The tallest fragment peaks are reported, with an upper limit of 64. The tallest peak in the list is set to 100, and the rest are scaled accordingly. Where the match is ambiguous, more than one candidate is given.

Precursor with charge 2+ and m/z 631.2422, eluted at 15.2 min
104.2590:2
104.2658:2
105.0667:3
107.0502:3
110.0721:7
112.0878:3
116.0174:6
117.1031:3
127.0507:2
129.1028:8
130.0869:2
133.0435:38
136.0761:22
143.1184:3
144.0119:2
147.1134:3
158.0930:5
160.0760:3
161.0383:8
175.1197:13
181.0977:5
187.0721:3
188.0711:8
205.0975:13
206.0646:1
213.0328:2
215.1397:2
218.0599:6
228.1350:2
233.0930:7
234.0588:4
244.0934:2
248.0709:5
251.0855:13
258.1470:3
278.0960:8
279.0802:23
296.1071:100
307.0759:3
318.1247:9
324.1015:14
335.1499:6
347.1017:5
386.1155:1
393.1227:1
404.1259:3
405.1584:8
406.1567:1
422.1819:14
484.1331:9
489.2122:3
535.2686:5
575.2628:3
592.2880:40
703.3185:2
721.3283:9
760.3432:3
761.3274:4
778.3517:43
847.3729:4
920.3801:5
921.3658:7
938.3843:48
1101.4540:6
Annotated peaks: 175.1197 y1 +R | 335.1499 y2 +C[Carbamidomethyl] | 422.1819 y3 +S | 535.2686 y4 +L | 592.2880 y5 +G | 721.3283 y6 +E | 778.3517 y7 +G | 938.3843 y8 +C[Carbamidomethyl] | 1101.4540 y9 +Y | 324.1015 b2 +C[Carbamidomethyl]Y | 484.1331 b3 +C[Carbamidomethyl] | 158.0930 y1-NH3 | 318.1247 y2-NH3 | 405.1584 y3-NH3 | 575.2628 y5-NH3 | 703.3185 y6-H2O | 760.3432 y7-H2O | 761.3274 y7-NH3 | 920.3801 y8-H2O | 133.0435 a1 | 296.1071 a2 | 187.0721 int(GE) | 218.0599 int(C[Carbamidomethyl]G) | 244.0934 int(GEG) | 248.0709 int(SC[Carbamidomethyl]) | 258.1470 int(GLS) | 347.1017 int(C[Carbamidomethyl]GE) | 404.1259 int(C[Carbamidomethyl]GEG) | 112.0878 R-NH3 immonium | 136.0761 Y immonium
Proposed sequence: C[Carbamidomethyl]YC[Carbamidomethyl]GEGLSC[Carbamidomethyl]R 99%
PTMs: carbamidomethylation on C1, carbamidomethylation on C3 and carbamidomethylation on C9
Elemental formula: C48H76N16O18S3
Mass error: +1.0 ppm
Intensity explained: 73%
Bond coverage: 9 of 9
Taxon: Homo sapiens

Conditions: Derived from Homo sapiens. Proteins were digested with trypsin. Setup: Q Exactive, HCD.